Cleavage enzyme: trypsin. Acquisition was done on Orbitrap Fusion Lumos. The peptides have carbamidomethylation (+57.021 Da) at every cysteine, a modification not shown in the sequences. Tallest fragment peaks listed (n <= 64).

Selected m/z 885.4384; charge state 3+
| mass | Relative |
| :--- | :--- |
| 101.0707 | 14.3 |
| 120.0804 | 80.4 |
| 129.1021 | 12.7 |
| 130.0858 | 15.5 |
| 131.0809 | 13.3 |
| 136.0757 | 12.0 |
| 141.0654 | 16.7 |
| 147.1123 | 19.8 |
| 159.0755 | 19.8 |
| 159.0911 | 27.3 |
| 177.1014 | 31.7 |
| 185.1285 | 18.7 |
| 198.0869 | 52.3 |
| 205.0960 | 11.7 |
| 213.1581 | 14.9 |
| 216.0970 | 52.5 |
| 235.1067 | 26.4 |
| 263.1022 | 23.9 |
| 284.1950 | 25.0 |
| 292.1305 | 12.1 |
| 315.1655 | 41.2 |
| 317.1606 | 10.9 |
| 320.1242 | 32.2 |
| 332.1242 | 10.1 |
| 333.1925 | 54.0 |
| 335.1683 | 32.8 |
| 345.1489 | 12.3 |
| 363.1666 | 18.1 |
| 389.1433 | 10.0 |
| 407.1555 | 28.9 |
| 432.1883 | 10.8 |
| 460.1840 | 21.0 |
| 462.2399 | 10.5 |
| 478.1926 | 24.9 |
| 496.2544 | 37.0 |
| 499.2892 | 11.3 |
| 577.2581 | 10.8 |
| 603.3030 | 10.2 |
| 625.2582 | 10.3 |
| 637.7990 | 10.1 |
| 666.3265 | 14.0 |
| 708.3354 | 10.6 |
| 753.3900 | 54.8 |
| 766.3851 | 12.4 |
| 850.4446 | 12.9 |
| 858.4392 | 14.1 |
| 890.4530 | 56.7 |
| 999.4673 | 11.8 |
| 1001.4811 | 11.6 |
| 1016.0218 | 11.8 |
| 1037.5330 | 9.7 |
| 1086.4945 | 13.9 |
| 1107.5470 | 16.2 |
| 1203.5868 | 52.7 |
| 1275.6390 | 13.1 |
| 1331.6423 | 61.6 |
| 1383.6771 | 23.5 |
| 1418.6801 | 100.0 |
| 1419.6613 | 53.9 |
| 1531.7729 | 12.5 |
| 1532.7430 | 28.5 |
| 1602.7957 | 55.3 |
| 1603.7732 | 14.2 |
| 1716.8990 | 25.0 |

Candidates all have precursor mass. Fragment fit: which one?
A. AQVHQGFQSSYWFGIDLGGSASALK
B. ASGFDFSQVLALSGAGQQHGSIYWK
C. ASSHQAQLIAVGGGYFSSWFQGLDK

Candidate B. Ion types: b and y; matched: 2 for A, 18 for B and 2 for C.

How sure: 99%
Matched peaks: y1+ 147.1123, y2+ 333.1925, y3+ 496.2544, y6+ 753.3900, y7+ 890.4530, y10+ 1203.5868, y12+ 1331.6423, y12++ 666.3265, y13+ 1418.6801, y14+ 1531.7729, y14++ 766.3851, y15+ 1602.7957, y16++ 858.4392, b2+ 159.0755, b3+ 216.0970, b4+ 363.1666, b5+ 478.1926, b6+ 625.2582, y1-H2O+ 129.1021, y1-NH3+ 130.0858, y8-NH3+ 1001.4811, b2-H2O+ 141.0654, b3-H2O+ 198.0869, b5-H2O+ 460.1840, a2+ 131.0809, a4+ 335.1683, internal GF-CO 177.1014, internal LA 185.1285, internal GF 205.0960, internal VL 213.1581, internal FS 235.1067, internal FD 263.1022, internal VLA 284.1950, internal SGF 292.1305, internal SQV 315.1655, internal GFD 320.1242, internal SGFD 407.1555, imm. Q 101.0707, imm. F 120.0804, imm. Y 136.0757, imm. W 159.0911